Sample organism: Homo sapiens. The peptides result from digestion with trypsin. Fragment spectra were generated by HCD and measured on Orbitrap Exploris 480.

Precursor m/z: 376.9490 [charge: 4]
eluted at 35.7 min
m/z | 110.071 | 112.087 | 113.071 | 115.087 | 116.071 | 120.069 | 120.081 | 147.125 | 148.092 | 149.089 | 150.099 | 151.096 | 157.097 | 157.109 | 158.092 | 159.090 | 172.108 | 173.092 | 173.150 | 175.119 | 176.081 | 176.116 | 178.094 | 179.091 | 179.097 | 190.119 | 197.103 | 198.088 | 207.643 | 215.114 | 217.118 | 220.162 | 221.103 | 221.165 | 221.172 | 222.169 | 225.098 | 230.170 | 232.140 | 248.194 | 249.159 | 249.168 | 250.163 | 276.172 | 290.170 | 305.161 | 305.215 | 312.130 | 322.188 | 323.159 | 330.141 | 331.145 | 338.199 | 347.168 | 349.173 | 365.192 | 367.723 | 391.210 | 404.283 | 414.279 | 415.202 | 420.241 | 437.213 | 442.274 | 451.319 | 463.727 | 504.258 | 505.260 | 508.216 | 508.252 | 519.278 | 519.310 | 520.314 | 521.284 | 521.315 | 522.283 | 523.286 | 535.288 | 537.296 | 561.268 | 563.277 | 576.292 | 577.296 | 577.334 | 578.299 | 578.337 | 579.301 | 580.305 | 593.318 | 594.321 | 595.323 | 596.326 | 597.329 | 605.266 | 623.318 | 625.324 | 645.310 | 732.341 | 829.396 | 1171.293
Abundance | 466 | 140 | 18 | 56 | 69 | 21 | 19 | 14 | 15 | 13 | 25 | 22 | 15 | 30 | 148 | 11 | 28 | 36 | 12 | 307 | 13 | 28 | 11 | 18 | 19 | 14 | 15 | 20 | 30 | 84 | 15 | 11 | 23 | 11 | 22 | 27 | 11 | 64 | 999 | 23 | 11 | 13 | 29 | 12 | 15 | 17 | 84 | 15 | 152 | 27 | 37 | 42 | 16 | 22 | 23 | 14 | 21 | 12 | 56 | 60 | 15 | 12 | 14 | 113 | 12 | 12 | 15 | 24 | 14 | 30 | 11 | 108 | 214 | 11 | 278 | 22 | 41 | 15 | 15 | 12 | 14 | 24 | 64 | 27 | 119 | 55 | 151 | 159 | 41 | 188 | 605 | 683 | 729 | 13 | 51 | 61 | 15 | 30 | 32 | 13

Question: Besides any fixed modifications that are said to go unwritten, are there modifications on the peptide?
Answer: Yes, the peptide is modified: a TMTpro tag on the N-terminus.

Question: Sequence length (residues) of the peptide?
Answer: 10 residues long.

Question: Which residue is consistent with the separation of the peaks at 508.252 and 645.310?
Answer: A difference of 137.058 is observed; it matches histidine (H), residue mass 137.059.

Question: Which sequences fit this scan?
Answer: [TMTpro]-HHPPSHADFR (firm, 99%)

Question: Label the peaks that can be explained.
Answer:
mz,ion
110.071,immonium H
175.119,y1
322.188,y2
158.092,y1-NH3
112.087,immonium R-NH3
442.274,b1
305.215,whole tag
414.279,a1
829.396,y7
732.341,y6
157.109,y1-H2O
508.252,y4
323.159,y5++
120.081,immonium F
305.161,y2-NH3
290.170,b2++
645.310,y5
415.202,y7++
437.213,y3
463.727,y8++

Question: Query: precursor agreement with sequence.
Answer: The calculated value is m/z 376.9487, and the resulting error is +0.9 ppm.